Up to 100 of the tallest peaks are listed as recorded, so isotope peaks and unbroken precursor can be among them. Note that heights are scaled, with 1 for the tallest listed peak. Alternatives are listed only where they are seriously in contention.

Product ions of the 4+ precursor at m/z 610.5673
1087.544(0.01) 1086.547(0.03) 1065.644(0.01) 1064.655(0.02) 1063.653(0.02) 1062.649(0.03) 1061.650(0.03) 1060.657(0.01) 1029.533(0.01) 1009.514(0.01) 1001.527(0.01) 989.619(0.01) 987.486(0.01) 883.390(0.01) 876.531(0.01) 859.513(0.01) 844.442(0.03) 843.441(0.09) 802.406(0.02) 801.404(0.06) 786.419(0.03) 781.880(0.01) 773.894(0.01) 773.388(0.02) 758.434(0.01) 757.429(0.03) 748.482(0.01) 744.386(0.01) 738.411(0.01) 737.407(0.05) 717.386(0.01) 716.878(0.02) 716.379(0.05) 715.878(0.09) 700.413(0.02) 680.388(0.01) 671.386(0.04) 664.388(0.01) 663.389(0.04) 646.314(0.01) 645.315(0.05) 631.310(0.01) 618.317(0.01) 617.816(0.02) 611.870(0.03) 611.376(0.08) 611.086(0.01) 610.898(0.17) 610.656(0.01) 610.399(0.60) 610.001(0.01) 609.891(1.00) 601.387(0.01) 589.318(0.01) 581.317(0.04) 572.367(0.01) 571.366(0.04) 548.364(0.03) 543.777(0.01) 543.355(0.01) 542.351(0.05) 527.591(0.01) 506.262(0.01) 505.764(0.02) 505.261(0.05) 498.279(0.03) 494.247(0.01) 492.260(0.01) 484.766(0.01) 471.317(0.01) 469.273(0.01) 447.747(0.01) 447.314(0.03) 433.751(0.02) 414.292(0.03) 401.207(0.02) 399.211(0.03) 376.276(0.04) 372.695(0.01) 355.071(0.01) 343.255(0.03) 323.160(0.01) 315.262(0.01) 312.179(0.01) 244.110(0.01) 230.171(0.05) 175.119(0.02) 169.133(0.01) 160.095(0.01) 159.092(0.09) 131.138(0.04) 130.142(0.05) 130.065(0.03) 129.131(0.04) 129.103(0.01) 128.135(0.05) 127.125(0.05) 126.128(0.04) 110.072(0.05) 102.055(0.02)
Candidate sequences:
  [TMT6plex]-LLDEGHDPVHESPVDTAK[TMT6plex], carrying a sodium ion in place of a proton (+21.982 Da) at an undetermined site: 90%
Precursor neutral mass: 2438.240 Da
Peaks accounted for: Imm-E = 102.055; Imm-H = 110.072; reporter = 126.128; reporter = 127.125; reporter = 128.135; reporter = 129.131; reporter = 130.142; reporter = 131.138; whole tag = 230.171; a1 = 315.262; b1 = 343.255; y1 = 376.276; y2 = 447.314; b6^2 = 447.747; b7^2 = 505.261; b7^2 13C = 505.764; b7^2 13C2 = 506.262; b12^3 = 527.591; y3 = 548.364; b3 = 571.366; b3 13C = 572.367; y9^2 = 617.816; y9^2 13C = 618.317; b15^3 = 631.310; y4 = 663.389; y4 13C = 664.388; b4 = 700.413; y11^2 = 715.878; y11^2 13C = 716.379; y11^2 13C2 = 716.878; b5 = 757.429; b5 13C = 758.434; y12^2 = 773.388; y12^2 13C = 773.894; b12-H2O^2 = 781.880; y6 = 859.513; b7 = 1009.514

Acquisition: The material is from Rattus norvegicus. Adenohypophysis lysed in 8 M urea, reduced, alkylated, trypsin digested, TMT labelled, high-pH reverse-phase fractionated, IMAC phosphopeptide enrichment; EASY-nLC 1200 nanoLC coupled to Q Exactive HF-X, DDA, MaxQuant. The sample: material: adenohypophysis; multiplexed conditions: negative control and GnRH (gonadorelin) treated. The proteins underwent trypsin digestion. Fragmentation method: HCD.